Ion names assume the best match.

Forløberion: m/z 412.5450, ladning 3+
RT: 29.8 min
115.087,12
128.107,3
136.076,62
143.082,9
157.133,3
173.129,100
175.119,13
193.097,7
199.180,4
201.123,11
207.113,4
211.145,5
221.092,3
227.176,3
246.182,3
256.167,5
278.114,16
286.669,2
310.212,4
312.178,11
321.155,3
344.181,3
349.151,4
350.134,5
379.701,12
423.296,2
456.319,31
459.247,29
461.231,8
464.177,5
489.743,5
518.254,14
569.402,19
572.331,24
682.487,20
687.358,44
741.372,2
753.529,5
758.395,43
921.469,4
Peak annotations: 175.12 y1, 312.18 y2, 459.25 y3, 572.33 y4, 286.67 y4++, 687.36 y5, 344.18 y5++, 758.40 y6, 379.70 y6++, 461.23 y7++, 489.74 y8++, 518.25 y9++, 201.12 b2, 741.37 y6-NH3, 173.13 a2, 193.10 internal GY-CO, 221.09 internal GY, 278.11 internal GGY, 349.15 internal GGYA, 350.13 internal YAD, 136.08 imm. Y
Interpretation: SLGGYADIFHR
Confidence: very high, 99%
PTMs: none | Elemental formula: C56H82N16O16 | Precursor error: +3.0 ppm | Explained intensity: 74% | Bonds covered: 9 of 10 | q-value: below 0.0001 | Protein: Propionyl-CoA carboxylase beta chain (Celly_2421, F0RHH2) | Protein's organism: Cellulophaga lytica | Residues whose order the peaks leave open: S1-L2

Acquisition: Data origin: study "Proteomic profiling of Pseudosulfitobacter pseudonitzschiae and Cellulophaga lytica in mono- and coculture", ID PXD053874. Species in the dataset: Cellulophaga lytica and Pseudosulfitobacter pseudonitzschiae. Conditions of this sample: material: cells from agar colonies; medium: RMAR agar (1.2% agar). The peptides come from proteins digested with trypsin. Fragmentation by HCD; spectra measured on Orbitrap Exploris 480.